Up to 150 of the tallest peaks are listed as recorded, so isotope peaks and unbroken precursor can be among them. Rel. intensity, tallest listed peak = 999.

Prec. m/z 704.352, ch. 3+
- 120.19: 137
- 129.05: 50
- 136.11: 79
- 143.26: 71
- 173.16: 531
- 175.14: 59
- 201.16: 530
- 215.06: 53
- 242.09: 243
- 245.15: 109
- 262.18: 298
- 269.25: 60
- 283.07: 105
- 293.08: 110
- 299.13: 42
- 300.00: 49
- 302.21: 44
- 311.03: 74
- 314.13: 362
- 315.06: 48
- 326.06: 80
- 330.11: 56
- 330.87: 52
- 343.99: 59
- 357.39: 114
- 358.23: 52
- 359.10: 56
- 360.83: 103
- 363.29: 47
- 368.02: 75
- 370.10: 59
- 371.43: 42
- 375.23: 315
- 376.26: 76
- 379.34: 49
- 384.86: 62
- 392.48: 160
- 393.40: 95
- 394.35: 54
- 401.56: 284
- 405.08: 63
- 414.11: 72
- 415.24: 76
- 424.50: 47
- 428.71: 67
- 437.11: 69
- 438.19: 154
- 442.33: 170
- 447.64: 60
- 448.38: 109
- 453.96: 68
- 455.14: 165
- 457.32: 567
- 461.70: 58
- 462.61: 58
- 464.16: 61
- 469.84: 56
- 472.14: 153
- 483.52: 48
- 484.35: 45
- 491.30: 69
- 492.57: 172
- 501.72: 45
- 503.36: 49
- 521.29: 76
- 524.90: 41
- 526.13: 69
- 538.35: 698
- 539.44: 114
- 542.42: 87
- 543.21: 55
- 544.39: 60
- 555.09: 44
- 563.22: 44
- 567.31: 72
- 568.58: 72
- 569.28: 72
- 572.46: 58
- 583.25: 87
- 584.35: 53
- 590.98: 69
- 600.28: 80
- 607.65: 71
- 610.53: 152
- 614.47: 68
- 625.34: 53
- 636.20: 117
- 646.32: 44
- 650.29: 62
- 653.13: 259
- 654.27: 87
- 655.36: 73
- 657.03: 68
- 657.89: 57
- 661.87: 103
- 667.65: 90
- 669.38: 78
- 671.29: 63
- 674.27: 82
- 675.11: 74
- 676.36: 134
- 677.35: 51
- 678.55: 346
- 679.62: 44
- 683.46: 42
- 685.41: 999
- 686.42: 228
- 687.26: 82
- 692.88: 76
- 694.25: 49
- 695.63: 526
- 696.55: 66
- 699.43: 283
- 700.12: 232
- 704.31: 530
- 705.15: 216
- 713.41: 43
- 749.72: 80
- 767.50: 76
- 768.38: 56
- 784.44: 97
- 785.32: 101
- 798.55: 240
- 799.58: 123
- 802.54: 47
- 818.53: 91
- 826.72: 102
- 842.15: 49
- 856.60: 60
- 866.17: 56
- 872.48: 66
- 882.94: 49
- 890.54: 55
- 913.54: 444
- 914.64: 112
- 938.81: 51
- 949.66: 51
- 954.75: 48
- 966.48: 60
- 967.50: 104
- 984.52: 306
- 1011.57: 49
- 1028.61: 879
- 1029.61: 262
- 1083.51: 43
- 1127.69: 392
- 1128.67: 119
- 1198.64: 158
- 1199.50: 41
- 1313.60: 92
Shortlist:
1. SILQGDGNQAVDDLFYLSR | confident, 99%
Elemental formula: C92H143N25O32 | Theoretical neutral mass: 2110.0331 Da | Intensity explained: 46% | Cleavages seen: 15 of 18 | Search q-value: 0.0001 | Protein's organism: Methylorubrum extorquens | Order not fixed by the main ion series: S1-I2, G5-G7
Annotation:
175.14  y1
262.18  y2
375.23  y3
538.35  y4
685.41  y5
798.55  y6
913.54  y7
1028.61  y8
1127.69  y9
201.16  b2
314.13  b3
442.33  b4
671.29  b7
785.32  b8
457.32  b9^2
984.52  b10
1083.51  b11
542.42  b11^2
1313.60  b13
245.15  y2-NH3
521.29  y4-NH3
1011.57  y8-NH3
967.50  b10-NH3
173.16  a2
600.28  y10^2 or b12^2
1198.64  y10 or b12
120.19  imm(F)
136.11  imm(Y)
376.26  y3+i
539.44  y4+i
686.42  y5+i
799.58  y6+i
914.64  y7+i
1029.61  y8+i
1128.67  y9+i

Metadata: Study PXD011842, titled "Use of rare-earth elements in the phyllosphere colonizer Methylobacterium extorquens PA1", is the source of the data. Organism of origin: Methylorubrum extorquens PA1. Experimental condition: strain: PA1; material: bacterial cells; setting: in planta (Arabidopsis thaliana phyllosphere). The digest was prepared with trypsin. The peptide ions were fragmented by HCD; the mass spectrometer was Orbitrap Fusion. Fragment m/z values are accurate only to about 0.5.